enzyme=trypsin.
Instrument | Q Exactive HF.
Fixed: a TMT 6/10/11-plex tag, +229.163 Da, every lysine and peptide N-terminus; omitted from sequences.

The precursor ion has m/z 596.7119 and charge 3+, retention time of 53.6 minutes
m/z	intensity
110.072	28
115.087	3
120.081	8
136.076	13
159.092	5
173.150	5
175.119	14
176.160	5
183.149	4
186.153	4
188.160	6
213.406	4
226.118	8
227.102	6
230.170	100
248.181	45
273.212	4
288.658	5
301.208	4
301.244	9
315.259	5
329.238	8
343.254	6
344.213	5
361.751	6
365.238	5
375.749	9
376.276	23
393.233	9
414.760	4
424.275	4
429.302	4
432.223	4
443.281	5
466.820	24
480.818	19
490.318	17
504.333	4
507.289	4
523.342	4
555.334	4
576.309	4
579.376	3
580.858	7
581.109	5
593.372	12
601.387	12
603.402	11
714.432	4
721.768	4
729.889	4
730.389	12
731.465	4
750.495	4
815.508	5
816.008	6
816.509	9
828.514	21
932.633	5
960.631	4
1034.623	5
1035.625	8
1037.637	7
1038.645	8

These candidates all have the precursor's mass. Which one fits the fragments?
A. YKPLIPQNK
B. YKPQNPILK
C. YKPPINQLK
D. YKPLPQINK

Option D: YKPLPQINK.

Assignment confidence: 99%
Identified fragments: 136.08 Y immonium | 230.17 intact tag | 365.24 a1 | 375.75 b2^2 | 376.28 y1 | 393.23 b1 | 414.76 y5^2 | 424.28 b3^2 | 480.82 b4^2 | 490.32 y2 | 593.37 b6^2 | 603.40 y3 | 714.43 y4-NH3 | 731.47 y4 | 750.50 b2 | 828.51 y5 | 932.63 a4 | 960.63 b4 | 1038.65 y7